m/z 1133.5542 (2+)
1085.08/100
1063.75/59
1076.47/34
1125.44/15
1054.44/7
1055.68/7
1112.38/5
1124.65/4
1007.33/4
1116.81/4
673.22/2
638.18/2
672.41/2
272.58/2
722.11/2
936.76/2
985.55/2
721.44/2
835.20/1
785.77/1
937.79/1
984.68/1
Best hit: SLPTTVPES[Phospho]PNYRNTRTPR
Match confidence: tentative
Other candidates: SLPTTVPESPNYRNTRT[Phospho]PR, speculative
Observed mass: 2265.094 Da
Peak annotations, assuming the first:
y10++ 638.18
y11-H3PO4++ 672.41
y8 1063.75
parent-H2O++ 1124.65
parent-NH3++ 1125.44

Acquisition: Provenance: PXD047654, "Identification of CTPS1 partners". Source species: Homo sapiens. The sample: strain: HEK293T; material: cells; extract: GFP-Trap immunoprecipitate, on-bead tryptic digest. Digestion of the proteins employed trypsin. Instrument: Orbitrap Fusion (fragmentation by HCD). Expect fragment mass errors of up to 0.5 m/z.